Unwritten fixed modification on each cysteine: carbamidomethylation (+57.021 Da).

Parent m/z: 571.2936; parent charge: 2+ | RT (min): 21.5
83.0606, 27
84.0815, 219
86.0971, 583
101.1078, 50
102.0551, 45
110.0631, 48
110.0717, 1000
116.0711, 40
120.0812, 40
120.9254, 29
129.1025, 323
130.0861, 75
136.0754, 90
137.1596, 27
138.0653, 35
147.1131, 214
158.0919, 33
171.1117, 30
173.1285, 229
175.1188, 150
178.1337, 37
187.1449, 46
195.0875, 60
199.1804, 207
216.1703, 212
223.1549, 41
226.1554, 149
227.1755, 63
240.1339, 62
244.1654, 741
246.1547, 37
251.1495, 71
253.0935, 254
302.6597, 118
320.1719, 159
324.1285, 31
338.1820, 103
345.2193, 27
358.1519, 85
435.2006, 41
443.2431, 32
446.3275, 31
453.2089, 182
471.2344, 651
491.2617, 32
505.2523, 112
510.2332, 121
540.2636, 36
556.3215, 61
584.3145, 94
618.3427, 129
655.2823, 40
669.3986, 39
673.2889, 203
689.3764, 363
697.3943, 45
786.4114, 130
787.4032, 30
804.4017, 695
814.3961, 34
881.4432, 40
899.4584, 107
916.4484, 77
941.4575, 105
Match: SLHDALCVAR, almost certain, 99%
Molecular formula: C47H80N16O15S | Theoretical neutral mass: 1140.5710 Da | Precursor error: +1.5 ppm | Intensity explained: 54% | Backbone bonds with an ion: 7 of 9 | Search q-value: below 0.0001 | From protein: T-complex protein 1 subunit epsilon (EmuJ_000717700, A0A068Y534) | Position in protein: 404-413 | Organism: Echinococcus multilocularis | Residues whose order the peaks leave open: S1-L2, C7-V8
Fragment matches:
175.1188 → y1 +R
246.1547 → y2 +A
505.2523 → y4 +CV
618.3427 → y5 +L
689.3764 → y6 +A
804.4017 → y7 +D
941.4575 → y8 +H
471.2344 → y8 2+
338.1820 → b3 +SLH
453.2089 → b4 +D
158.0919 → y1-NH3
320.1719 → b3-H2O
435.2006 → b4-H2O
173.1285 → a2
171.1117 → VA internal
223.1549 → LH-CO internal
251.1495 → LH internal
253.0935 → HD internal
324.1285 → HDA internal
86.0971 → imm. L/I
110.0717 → imm. H

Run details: This one is from Echinococcus multilocularis. Experimental condition: material: metacestode vesicle tissue; method: nanoLC C18, Q Exactive, data-dependent label-free. The digestion used trypsin. Method used for fragmentation: HCD.